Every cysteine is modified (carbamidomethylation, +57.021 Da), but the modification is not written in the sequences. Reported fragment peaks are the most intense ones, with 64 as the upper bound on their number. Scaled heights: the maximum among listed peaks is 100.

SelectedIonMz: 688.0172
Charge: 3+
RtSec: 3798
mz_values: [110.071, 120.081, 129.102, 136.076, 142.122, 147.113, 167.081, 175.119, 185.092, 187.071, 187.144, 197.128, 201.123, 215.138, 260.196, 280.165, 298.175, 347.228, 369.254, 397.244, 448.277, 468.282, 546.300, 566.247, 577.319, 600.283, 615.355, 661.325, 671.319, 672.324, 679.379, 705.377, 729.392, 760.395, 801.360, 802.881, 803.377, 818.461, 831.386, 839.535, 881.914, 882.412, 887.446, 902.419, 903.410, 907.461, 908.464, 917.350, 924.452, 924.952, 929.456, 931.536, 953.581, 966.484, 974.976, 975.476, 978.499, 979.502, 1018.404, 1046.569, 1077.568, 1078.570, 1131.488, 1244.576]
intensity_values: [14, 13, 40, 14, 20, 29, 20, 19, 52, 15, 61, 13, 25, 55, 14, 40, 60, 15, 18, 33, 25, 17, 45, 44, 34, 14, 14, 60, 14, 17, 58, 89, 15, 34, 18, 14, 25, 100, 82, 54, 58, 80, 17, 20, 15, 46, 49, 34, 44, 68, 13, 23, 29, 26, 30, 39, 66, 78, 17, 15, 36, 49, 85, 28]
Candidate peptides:
1. LTSDREEANDLLQETSLK (99%)
Formula: C85H144N24O35
Theoretical neutral mass: 2061.0226 Da
Precursor error: +3.5 ppm
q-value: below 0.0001
Annotated peaks: 129.10 (y1-H2O), 147.11 (y1), 187.14 (a2), 197.13 (b2-H2O), 215.14 (b2), 260.20 (y2), 347.23 (y3), 448.28 (y4), 566.25 (b10 2+), 577.32 (y5), 705.38 (y6), 818.46 (y7), 831.39 (b7), 902.42 (b8), 924.45 (y16 2+), 924.95 (y16 2+ isotope), 931.54 (y8), 974.98 (y17 2+), 975.48 (y17 2+ isotope), 1046.57 (y9), 1131.49 (b10), 1244.58 (b11)

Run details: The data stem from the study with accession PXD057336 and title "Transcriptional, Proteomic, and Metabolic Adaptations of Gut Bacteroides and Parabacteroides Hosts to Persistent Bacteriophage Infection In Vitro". Protein cleavage by trypsin. Fragmentation by HCD; spectra measured on Orbitrap Exploris 480.